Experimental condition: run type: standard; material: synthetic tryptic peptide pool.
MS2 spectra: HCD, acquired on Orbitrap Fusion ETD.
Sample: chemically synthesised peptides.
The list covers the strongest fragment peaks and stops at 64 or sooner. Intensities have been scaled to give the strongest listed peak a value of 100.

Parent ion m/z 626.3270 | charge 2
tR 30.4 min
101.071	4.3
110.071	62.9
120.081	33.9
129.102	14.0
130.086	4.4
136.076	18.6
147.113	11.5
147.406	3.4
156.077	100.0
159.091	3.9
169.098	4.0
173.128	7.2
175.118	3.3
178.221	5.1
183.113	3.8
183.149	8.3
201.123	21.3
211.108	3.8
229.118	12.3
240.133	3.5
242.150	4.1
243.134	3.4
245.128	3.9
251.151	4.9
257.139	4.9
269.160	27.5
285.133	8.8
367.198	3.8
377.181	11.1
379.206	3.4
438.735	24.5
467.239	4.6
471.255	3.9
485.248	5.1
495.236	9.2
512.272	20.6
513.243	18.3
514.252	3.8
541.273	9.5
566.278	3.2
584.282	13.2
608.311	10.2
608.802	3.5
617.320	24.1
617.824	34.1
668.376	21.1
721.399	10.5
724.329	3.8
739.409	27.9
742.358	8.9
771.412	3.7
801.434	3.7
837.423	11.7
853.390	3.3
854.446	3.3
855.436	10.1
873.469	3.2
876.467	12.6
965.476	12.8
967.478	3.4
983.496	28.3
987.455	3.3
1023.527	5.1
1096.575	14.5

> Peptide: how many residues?
11 amino acid residues.

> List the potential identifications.
EVFHAGTLQIH, 99%

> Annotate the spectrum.
156.077: y1, 269.160: y2, 668.376: y6, 739.409: y7, 876.467: y8, 438.735: y8++, 1023.527: y9, 512.272: y9++, 229.118: b2, 513.243: b4, 584.282: b5, 742.358: b7, 855.436: b8, 983.496: b9, 1096.575: b10, 251.151: y2-H2O, 379.206: y3-H2O, 721.399: y7-H2O, 211.108: b2-H2O, 495.236: b4-H2O, 566.278: b5-H2O, 837.423: b8-H2O, 965.476: b9-H2O, 201.123: a2, 485.248: a4, 617.320: p-H2O++, 242.150: int LQ, 257.139: int FH-CO, 285.133: int FH, 101.071: Q immonium, 110.071: H immonium, 120.081: F immonium, 514.252: b4 13C, 617.824: p-H2O++ 13C

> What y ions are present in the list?
y1, y2, y6, y7, y8 and y9.